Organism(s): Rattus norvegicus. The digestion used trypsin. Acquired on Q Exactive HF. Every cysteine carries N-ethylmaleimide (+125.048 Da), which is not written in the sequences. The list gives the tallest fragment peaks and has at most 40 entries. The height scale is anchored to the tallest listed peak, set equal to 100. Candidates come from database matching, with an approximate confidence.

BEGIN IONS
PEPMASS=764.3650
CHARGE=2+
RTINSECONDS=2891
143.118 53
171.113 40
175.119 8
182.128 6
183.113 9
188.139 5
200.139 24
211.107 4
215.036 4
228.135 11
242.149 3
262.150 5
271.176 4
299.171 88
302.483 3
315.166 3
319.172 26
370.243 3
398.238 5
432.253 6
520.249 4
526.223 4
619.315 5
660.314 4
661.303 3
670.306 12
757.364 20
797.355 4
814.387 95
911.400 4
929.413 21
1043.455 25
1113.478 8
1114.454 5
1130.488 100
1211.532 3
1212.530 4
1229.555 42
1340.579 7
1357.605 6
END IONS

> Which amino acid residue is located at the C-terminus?
Arginine (R).

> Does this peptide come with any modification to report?
Modifications to report: none.

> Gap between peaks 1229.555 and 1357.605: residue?
Subtraction gives 128.050, which matches the residue mass of glutamine (Q) (128.059).

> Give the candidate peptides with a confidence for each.
GIQVSNDGPCLGSR
Confidence in the match: high, 99%

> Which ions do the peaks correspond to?
143.118 a2, 171.113 b2, 175.119 y1, 200.139 int(QV-CO), 228.135 int(QV), 242.149 int(IQ), 262.150 y2, 271.176 a3, 299.171 b3, 315.166 int(QVS), 319.172 y3, 370.243 a4, 398.238 b4, 432.253 y4, 660.314 y5, 670.306 y12-H2O(2+), 757.364 y6, 797.355 y7-NH3, 814.387 y7, 911.400 y8-H2O, 929.413 y8, 1043.455 y9, 1130.488 y10, 1212.530 y11-NH3, 1229.555 y11, 1340.579 y12-NH3, 1357.605 y12

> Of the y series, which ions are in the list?
y1, y2, y3, y4, y5, y6, y7, y8, y9, y10, y11 and y12.

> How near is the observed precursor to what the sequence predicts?
Against the calculated m/z of 764.3646, the error is +0.5 ppm.